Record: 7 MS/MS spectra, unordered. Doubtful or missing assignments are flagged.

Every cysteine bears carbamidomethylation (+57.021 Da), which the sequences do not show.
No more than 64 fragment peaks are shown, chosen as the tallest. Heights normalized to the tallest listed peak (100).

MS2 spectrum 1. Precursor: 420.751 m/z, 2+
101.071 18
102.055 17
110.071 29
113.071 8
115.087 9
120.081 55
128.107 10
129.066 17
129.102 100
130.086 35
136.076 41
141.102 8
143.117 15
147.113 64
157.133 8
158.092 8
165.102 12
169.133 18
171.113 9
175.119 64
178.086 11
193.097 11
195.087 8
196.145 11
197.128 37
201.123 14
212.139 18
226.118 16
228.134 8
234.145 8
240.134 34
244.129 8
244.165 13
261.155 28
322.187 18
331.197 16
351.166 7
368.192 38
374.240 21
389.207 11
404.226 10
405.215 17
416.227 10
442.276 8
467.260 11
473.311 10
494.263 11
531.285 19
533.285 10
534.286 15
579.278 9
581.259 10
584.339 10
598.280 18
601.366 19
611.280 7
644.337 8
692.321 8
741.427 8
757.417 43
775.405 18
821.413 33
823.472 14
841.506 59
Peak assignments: 101.071 is imm Q; 129.102 is y1-H2O; 130.086 is y1-NH3; 147.113 is y1; 212.139 is a2; 240.134 is b2; 244.129 is y2-NH3; 261.155 is y2; 351.166 is b3-NH3; 368.192 is b3; 374.240 is y3; 467.260 is b4; 473.311 is y4; 584.339 is y5-NH3; 601.366 is y5
Leading candidate: (+26)-VNQVLNK
Chance of being right: 0.80

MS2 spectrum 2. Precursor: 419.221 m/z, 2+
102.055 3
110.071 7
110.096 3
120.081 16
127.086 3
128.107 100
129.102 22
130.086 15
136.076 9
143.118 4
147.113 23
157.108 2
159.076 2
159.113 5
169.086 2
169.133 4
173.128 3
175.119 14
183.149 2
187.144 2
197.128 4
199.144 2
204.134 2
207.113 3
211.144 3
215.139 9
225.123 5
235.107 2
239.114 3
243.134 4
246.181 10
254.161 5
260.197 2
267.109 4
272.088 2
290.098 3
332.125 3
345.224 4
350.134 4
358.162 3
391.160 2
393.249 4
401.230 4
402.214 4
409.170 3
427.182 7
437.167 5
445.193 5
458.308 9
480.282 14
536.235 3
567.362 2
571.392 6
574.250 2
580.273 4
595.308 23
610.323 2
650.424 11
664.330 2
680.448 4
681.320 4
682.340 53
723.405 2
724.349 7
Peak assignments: 120.081 is imm F; 128.107 is a1; 129.102 is y1-H2O; 130.086 is y1-NH3; 147.113 is y1; 207.113 is internal SF-CO; 215.139 is a2; 225.123 is b2-H2O; 235.107 is internal SF; 243.134 is b2; 246.181 is y2; 272.088 is internal SDS-H2O; 290.098 is internal SDS; 332.125 is internal DSF-H2O; 350.134 is internal DSF; 358.162 is b3; 393.249 is y3; 427.182 is b4-H2O; 437.167 is internal SDSF; 445.193 is b4; 480.282 is y4; 574.250 is b5-H2O; 595.308 is y5; 664.330 is y6-H2O; 682.340 is y6
Leading candidate: (ac)-LSDSFVK
Chance of being right: 0.85

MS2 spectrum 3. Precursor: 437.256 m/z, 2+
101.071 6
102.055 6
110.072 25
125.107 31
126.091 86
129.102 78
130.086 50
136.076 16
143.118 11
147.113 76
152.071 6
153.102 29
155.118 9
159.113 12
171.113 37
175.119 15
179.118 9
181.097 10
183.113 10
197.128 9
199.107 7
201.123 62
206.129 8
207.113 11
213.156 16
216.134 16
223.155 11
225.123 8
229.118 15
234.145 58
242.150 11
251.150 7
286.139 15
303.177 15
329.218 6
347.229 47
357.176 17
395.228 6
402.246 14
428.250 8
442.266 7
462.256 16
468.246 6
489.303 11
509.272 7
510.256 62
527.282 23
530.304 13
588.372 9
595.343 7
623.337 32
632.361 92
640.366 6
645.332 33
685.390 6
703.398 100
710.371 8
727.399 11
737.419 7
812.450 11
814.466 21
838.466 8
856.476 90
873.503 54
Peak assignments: 129.102 is y1-H2O; 130.086 is y1-NH3; 143.118 is a1; 147.113 is y1; 171.113 is b1; 183.113 is internal LS-H2O; 201.123 is internal LS; 216.134 is y2-H2O; 225.123 is b2-NH3; 229.118 is internal ID; 234.145 is y2; 242.150 is b2; 286.139 is internal GID; 329.218 is y3-H2O; 347.229 is y3; 357.176 is internal AGID; 395.228 is b4-NH3; 428.250 is parent-H2O(2+); 462.256 is y4; 509.272 is b5-H2O; 510.256 is b5-NH3; 527.282 is b5; 623.337 is b6-NH3; 632.361 is y6; 640.366 is b6; 685.390 is y7-H2O; 703.398 is y7; 710.371 is b7-NH3; 727.399 is b7; 873.503 is parent
Leading candidate: (ac)-KAGIDLSK
Chance of being right: 0.90

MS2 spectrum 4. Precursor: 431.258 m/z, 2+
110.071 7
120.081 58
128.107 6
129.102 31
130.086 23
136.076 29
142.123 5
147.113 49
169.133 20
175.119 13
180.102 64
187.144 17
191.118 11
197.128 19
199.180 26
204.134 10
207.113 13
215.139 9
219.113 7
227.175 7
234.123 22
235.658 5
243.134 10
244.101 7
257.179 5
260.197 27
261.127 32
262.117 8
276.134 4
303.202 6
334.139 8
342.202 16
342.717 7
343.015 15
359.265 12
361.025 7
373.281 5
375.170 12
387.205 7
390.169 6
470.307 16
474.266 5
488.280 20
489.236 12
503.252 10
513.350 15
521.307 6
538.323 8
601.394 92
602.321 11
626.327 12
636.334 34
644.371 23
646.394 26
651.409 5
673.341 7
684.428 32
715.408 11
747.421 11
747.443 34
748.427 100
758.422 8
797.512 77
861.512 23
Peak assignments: 129.102 is y1-H2O; 130.086 is y1-NH3; 147.113 is y1; 197.128 is b2-CH4SO; 260.197 is y2; 261.127 is b2; 342.202 is internal LEV; 359.265 is y3; 390.169 is internal M(ox)LE; 489.236 is internal M(ox)LEV; 503.252 is b4; 538.323 is b5-CH4SO; 601.394 is y5; 602.321 is b5; 651.409 is b6-CH4SO; 684.428 is y6-CH4SO; 715.408 is b6; 748.427 is y6; 861.512 is parent
Leading candidate: LM(ox)LEVIK
Chance of being right: 0.75

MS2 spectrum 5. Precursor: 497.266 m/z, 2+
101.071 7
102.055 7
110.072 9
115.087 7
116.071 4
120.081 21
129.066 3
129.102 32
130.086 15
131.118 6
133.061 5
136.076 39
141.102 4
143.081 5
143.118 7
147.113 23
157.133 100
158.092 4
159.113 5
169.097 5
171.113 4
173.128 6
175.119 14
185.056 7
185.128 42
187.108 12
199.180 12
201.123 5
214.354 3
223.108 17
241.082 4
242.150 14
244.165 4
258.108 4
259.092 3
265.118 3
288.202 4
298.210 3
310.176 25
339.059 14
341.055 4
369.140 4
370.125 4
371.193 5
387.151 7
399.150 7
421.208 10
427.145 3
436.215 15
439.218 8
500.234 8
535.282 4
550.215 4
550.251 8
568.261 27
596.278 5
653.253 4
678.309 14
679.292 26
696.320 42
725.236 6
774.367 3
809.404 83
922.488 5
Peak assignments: 101.071 is imm Q; 102.055 is imm E; 129.102 is y1-H2O; 130.086 is y1-NH3; 136.076 is imm Y; 147.113 is y1; 157.133 is a2; 185.128 is b2; 241.082 is internal Q(deam)E-H2O; 242.150 is internal IQ; 258.108 is internal QQ(deam); 259.092 is internal Q(deam)E; 298.210 is b3; 310.176 is y2; 369.140 is internal QQ(deam)E-H2O; 371.193 is internal IQQ(deam); 387.151 is internal QQ(deam)E; 421.208 is y3-H2O; 439.218 is y3; 500.234 is internal IQQ(deam)E; 550.215 is internal QQ(deam)EY; 550.251 is y4-H2O; 568.261 is y4; 678.309 is y5-H2O; 679.292 is y5-NH3; 696.320 is y5; 809.404 is y6; 922.488 is y7
Leading candidate: ALIQQ(deam)EYK
Chance of being right: 0.99

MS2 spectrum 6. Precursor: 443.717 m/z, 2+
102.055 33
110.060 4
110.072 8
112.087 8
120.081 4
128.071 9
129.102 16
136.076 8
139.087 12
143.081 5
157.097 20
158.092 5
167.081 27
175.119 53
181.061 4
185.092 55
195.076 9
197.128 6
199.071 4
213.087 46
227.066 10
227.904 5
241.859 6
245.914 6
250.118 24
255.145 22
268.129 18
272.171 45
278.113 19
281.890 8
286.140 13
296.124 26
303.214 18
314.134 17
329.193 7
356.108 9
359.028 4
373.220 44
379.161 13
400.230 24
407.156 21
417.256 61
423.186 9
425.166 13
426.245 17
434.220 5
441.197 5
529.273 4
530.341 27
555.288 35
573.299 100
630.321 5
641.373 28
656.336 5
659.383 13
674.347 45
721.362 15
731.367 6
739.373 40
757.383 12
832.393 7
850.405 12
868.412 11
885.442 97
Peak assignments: 102.055 is imm E; 112.087 is imm R-NH3; 128.071 is a1; 158.092 is y1-NH3; 175.119 is y1; 185.092 is a2; 195.076 is b2-H2O; 213.087 is b2; 255.145 is y2-NH3; 272.171 is y2; 286.140 is a3; 296.124 is b3-H2O; 314.134 is b3; 373.220 is y3; 425.166 is b4-H2O; 426.245 is y4-H2O; 555.288 is y5-H2O; 573.299 is y5; 656.336 is y6-H2O; 674.347 is y6; 731.367 is y7
Leading candidate: (+26)-EGTEATPR
Chance of being right: 0.90

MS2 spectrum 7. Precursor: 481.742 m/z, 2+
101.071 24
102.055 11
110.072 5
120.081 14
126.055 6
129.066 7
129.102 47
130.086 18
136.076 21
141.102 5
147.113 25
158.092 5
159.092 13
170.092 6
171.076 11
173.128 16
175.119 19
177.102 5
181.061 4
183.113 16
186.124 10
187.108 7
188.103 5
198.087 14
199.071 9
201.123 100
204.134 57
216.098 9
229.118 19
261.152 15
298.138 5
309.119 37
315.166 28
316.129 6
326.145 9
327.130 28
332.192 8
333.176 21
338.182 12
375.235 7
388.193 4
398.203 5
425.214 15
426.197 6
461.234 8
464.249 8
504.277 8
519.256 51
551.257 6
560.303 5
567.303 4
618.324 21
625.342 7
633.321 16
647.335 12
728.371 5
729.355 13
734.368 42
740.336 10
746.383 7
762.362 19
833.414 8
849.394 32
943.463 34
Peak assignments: 101.071 is a1; 102.055 is imm E; 129.102 is y1-H2O; 130.086 is y1-NH3; 147.113 is y1; 159.092 is imm W; 186.124 is y2-H2O; 187.108 is y2-NH3; 188.103 is a2; 198.087 is b2-H2O; 199.071 is b2-NH3; 204.134 is y2; 216.098 is b2; 315.166 is y3-H2O; 326.145 is b3-H2O; 327.130 is b3-NH3; 333.176 is y3; 425.214 is b4-H2O; 426.197 is b4-NH3; 519.256 is y4; 618.324 is y5; 728.371 is y6-H2O; 729.355 is y6-NH3; 740.336 is b6-H2O; 746.383 is y6; 833.414 is y7
Leading candidate: QSQVWEGK with an M+1 precursor
Chance of being right: 0.99

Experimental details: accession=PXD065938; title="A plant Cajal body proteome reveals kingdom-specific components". The sample material stems from Nicotiana benthamiana. Digestion was done with trypsin. These are deconvoluted peaks, so an ion of higher charge, the precursor included, can appear at its 1+ m/z.